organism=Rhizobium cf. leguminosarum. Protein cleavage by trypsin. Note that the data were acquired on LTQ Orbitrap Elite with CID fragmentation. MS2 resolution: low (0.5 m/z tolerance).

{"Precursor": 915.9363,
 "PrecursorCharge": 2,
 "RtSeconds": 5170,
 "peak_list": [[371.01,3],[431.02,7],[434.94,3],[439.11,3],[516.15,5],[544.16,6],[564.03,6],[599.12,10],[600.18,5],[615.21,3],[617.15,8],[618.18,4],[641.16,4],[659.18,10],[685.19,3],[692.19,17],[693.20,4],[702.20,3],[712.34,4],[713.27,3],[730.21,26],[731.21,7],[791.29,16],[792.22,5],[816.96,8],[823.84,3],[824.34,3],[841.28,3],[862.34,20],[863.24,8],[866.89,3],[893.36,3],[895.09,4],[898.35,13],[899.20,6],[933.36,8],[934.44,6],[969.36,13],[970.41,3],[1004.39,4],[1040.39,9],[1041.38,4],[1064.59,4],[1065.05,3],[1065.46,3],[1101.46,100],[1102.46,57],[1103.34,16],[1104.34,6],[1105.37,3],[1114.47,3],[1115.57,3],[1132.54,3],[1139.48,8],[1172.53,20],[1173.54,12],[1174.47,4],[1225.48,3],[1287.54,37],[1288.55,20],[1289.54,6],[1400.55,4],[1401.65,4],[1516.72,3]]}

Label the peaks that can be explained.
ion	m/z
y4	564.03
y5	692.19
y6	791.29
y7	862.34
y8	933.36
y9	1004.39
y10	1101.46
y11	1172.53
y12	1287.54
y13	1400.55
y15^2+	823.84
b4	431.02
b5	544.16
b6	659.18
b7	730.21
b9	898.35
b10	969.36
b11	1040.39
b12	1139.48
b6-H2O	641.16
b7-H2O	712.34
a5	516.15
a7	702.20
y5 M+1	693.20
b7 M+1	731.21
y6 M+1	792.22
y7 M+1	863.24
b9 M+1	899.20
y8 M+1	934.44
b10 M+1	970.41
b11 M+1	1041.38
y10 M+1	1102.46
y11 M+1	1173.54
y12 M+1	1288.55
y13 M+1	1401.65

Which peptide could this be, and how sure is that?
1. ALMDIDAPAAAVQEMER, near certain, 99%